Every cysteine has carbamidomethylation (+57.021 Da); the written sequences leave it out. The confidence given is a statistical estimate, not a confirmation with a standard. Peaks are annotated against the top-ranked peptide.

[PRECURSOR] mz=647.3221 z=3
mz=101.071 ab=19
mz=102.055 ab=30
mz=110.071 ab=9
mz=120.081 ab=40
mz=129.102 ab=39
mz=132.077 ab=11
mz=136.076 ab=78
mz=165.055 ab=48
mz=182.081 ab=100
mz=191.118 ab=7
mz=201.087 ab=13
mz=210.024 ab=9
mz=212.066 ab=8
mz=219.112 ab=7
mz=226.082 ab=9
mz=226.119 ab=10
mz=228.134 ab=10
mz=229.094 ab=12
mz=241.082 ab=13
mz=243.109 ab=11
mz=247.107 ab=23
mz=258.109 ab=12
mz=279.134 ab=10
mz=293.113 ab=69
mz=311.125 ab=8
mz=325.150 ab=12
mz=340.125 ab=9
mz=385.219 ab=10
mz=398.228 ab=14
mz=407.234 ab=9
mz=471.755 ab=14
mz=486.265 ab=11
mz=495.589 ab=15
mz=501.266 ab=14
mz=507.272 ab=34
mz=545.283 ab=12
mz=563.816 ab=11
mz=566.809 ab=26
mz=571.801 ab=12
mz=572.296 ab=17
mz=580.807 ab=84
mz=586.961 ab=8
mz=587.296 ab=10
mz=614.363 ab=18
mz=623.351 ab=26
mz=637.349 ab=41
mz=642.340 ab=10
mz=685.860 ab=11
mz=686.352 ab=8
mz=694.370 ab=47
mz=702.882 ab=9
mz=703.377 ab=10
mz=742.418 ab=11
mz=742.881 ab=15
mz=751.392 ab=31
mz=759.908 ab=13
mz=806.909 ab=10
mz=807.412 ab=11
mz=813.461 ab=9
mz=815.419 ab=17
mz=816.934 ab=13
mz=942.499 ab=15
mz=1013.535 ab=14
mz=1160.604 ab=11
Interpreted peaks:
182.081	y1
311.125	y2
385.219	b3
486.265	b4
614.363	b5
742.418	b6
813.461	b7
407.234	b7 2+
942.499	b8
471.755	b8 2+
1013.535	b9
507.272	b9 2+
1160.604	b10
580.807	b10 2+
637.349	b11 2+
694.370	b12 2+
751.392	b13 2+
815.419	b14 2+
293.113	y2-H2O
398.228	b7-H2O 2+
571.801	b10-H2O 2+
572.296	b10-NH3 2+
685.860	b12-NH3 2+
742.881	b13-NH3 2+
806.909	b14-NH3 2+
191.118	int. AF-CO
201.087	int. AE
219.112	int. AF
228.134	int. LN
229.094	int. NN
243.109	int. NQ
258.109	int. QE
101.071	immonium Q
102.055	immonium E
120.081	immonium F
136.076	immonium Y
807.412	b14-NH3 2+ isotope
Peptide call: LRDTKQAEAFLNNQEY
Probability: 99%
Calculated mass: 1938.9436 Da
Precursor mass error: +0.5 ppm
Intensity explained: 69%
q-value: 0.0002
Taxon: Homo sapiens
Order not shown by the fragments: L1-D3

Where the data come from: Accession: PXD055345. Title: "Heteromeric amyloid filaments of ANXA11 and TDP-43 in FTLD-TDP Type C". Sample origin: Homo sapiens. The sample: material: prefrontal cortex, sarkosyl-insoluble filament extract; clinical group: FTLD-TDP type C; extract: sarkosyl-insoluble, chymotrypsin digest; fraction: 3. Proteins were digested with chymotrypsin. MS2 spectra: HCD, acquired on Q Exactive Plus.